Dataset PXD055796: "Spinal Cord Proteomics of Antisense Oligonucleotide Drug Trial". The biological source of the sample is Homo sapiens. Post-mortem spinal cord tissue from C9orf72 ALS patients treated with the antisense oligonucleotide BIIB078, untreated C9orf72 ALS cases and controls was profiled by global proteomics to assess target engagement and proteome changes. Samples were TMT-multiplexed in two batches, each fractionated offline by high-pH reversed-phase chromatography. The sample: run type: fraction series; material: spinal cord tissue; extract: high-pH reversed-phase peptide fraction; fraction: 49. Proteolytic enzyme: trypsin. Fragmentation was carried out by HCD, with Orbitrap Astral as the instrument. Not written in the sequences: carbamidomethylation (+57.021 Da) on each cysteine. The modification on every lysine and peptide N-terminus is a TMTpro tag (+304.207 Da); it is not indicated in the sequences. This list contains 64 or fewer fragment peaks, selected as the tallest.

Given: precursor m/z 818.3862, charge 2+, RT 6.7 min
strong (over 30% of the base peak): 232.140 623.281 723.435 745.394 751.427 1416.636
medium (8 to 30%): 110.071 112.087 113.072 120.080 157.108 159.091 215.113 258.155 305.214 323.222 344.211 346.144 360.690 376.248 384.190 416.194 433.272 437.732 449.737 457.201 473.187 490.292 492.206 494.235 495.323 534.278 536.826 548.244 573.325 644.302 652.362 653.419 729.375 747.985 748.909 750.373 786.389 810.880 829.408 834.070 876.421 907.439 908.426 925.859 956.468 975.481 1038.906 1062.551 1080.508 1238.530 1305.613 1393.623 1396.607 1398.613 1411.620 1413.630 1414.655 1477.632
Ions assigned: 232.140 = y2 +GR, 494.235 = y4 +FD, 623.281 = y5 +E, 376.248 = b1 +A, 652.362 = b3 +FE, 751.427 = b4 +V, 157.108 = y1-H2O, 215.113 = y2-NH3, 495.323 = a2, 723.435 = a4, 786.389 = parent-CH4SO²⁺, 112.087 = imm(R-NH3), 120.080 = imm(F), 305.214 = tag ion
Sequence: AFEVM[Oxidation]DEFDGR
Confidence in the match: 99%
Mods: oxidation on M5
Molecular formula: C65[13C]7H107N15[15N]2O24S
Calculated mass: 1634.7571 Da
Intensity explained: 35%
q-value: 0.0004
Source protein: Tight junction protein 2 (TJP2, Q9UDY2)
Location: 139-149
Taxon: Homo sapiens
Residues whose order the peaks leave open: F2-E3, M5-D6, F8-D9, G10-R11